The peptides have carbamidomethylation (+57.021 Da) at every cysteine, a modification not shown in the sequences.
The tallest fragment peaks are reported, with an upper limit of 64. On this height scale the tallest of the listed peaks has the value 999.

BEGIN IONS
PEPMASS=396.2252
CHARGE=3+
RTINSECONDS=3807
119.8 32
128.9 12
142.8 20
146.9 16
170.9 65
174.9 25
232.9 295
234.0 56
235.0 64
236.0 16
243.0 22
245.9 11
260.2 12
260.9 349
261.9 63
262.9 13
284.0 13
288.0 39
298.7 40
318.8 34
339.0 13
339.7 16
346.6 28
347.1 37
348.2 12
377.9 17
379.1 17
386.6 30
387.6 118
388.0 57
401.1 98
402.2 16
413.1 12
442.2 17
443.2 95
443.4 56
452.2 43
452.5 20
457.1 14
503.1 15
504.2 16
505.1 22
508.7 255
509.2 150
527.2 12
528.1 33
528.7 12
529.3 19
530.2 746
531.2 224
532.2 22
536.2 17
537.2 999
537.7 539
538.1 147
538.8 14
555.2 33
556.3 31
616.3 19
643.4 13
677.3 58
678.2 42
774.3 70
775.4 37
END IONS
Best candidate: IGLEPFHFVK
ID confidence: almost certain
Formula: C59H87N13O13
Stretches of unproven order: H7-K10
Annotation: 537.2 = y9++; 530.2 = y4+; 508.7 = y8++; 531.2 = y4+ M+1; 387.6 = y6++; 443.2 = y7-H2O++; 774.3 = y6+; 677.3 = y5+; 452.2 = y7++; 775.4 = y6+ M+1

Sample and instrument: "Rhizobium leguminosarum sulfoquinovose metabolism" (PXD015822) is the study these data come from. The specimen is from Rhizobium cf. leguminosarum. Sample conditions: material: whole cell lysate; treatment: sulfoquinovose. The sample was digested using trypsin. The measurements used LTQ Orbitrap Elite as the mass spectrometer and CID for fragmentation. Fragments were measured at unit resolution, so match them within 0.5 m/z.